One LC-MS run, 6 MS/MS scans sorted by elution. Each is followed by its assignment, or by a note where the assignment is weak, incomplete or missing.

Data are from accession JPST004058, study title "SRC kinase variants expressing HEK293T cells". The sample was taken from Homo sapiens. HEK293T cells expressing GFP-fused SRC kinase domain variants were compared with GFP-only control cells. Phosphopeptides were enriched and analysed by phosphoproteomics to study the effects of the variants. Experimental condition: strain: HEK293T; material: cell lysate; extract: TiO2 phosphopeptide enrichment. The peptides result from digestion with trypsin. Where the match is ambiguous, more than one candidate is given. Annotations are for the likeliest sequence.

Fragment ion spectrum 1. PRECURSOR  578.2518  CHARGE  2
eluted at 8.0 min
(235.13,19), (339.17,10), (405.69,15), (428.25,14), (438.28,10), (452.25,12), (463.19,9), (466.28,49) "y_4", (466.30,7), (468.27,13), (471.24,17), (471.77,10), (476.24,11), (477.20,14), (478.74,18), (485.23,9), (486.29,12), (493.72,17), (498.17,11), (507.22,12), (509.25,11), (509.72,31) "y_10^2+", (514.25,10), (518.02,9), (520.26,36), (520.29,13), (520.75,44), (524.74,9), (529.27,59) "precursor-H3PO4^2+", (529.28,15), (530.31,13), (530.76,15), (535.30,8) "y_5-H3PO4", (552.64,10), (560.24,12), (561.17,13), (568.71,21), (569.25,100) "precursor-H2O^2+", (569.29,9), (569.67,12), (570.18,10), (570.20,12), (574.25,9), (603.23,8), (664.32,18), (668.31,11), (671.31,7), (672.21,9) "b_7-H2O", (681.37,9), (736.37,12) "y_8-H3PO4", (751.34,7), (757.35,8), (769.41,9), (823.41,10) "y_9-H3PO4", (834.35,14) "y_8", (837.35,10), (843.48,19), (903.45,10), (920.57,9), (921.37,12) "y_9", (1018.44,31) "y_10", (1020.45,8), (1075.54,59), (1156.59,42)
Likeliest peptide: HPSGGSS[+79.9663]PPPR [highly likely, 90%] / HPSGGS[+79.9663]SPPPR [less likely, 10%]
These differ only in where the modification sits.
PTMs: phosphorylation on S7
Matched intensity: 31%
From protein: Pleckstrin homology domain-containing family A member 7 (PLEKHA7, Q6IQ23)
Observed mass: 1154.489 Da

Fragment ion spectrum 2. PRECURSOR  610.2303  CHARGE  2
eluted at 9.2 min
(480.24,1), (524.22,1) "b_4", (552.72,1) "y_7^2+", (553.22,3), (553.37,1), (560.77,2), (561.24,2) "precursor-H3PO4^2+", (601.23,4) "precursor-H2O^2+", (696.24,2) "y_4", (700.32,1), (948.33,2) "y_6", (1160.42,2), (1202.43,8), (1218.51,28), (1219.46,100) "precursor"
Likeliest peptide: DRHDDY[+79.9663]YR [about even, 60%] / DRHDDYY[+79.9663]R [less likely, 25%]
These differ only in where the modification sits.
From protein: Cleavage and polyadenylation specificity factor subunit 6 (CPSF6, Q16630)
Observed mass: 1218.446 Da

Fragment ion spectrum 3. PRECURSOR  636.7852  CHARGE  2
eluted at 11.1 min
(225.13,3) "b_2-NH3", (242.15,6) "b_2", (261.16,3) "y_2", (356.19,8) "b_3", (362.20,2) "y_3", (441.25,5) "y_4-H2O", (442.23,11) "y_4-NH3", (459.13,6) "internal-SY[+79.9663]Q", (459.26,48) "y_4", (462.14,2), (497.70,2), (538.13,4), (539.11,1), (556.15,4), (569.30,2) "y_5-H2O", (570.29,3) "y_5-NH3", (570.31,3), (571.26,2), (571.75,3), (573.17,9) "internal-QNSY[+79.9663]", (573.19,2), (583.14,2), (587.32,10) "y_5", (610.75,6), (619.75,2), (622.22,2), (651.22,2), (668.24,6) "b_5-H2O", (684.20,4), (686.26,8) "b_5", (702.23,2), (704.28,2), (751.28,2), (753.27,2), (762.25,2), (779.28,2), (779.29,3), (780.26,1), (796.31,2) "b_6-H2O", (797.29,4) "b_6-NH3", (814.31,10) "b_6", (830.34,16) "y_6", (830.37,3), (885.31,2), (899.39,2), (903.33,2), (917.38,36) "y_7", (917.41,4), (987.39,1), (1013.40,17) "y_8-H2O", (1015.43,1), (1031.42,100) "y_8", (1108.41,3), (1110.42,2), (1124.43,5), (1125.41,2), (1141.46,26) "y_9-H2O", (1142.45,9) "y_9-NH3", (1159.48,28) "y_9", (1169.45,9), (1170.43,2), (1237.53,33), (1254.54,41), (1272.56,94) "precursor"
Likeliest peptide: LQNSY[+79.9663]QPTNK [almost certain, 99%]
PTMs: phosphorylation on Y5
Matched intensity: 74%
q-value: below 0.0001
From protein: Probable ATP-dependent RNA helicase DDX46 (DDX46, Q7L014)
Observed mass: 1271.556 Da

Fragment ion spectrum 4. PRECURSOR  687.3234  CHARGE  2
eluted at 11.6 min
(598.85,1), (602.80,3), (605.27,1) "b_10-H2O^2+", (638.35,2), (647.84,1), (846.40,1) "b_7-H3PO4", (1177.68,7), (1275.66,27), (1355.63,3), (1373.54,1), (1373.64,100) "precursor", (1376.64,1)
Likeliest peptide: VRS[+79.9663]PTRS[+79.9663]PSVK [about even, 40%] / VRSPT[+79.9663]RS[+79.9663]PSVK [less likely, 5%]
These differ only in where the modification sits.
Observed mass: 1372.632 Da

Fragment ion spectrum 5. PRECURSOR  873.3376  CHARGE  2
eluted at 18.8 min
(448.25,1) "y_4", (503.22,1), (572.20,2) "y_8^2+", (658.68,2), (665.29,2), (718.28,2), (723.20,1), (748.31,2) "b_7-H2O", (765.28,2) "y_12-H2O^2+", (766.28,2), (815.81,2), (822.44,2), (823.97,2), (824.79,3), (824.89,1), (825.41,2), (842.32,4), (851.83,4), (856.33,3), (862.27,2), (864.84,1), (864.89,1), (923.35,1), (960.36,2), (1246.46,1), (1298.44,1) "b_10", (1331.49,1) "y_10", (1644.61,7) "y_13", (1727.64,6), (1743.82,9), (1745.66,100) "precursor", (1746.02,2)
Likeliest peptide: TPDTSTYC[+57.0215]Y[+79.9663]ETAEK [more likely than not, 75%] / TPDTSTY[+79.9663]C[+57.0215]YETAEK [less likely, 5%]
These differ only in where the modification sits.
Observed mass: 1744.661 Da

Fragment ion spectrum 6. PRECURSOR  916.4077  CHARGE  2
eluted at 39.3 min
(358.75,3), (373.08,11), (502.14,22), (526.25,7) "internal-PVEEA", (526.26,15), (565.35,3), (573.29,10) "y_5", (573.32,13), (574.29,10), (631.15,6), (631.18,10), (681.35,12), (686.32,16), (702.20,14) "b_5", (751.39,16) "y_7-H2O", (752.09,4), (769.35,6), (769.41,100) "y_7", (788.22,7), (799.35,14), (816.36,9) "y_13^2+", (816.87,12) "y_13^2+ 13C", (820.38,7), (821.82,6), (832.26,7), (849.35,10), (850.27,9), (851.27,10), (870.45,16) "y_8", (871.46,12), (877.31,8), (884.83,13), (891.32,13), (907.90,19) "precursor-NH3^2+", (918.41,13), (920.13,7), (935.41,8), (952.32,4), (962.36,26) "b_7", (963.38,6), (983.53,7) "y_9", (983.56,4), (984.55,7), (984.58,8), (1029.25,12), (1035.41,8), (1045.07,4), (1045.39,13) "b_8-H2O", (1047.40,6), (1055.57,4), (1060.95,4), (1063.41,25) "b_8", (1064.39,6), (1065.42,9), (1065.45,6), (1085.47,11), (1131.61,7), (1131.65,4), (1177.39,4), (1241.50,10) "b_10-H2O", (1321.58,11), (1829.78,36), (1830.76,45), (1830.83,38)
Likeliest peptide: AEEY[+79.9663]EFLTPVEEAPK [highly likely, 90%]
PTMs: phosphorylation on Y4
Matched intensity: 35%
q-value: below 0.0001
From protein: Rho GDP-dissociation inhibitor 1 (ARHGDIA, P52565)
Observed mass: 1830.801 Da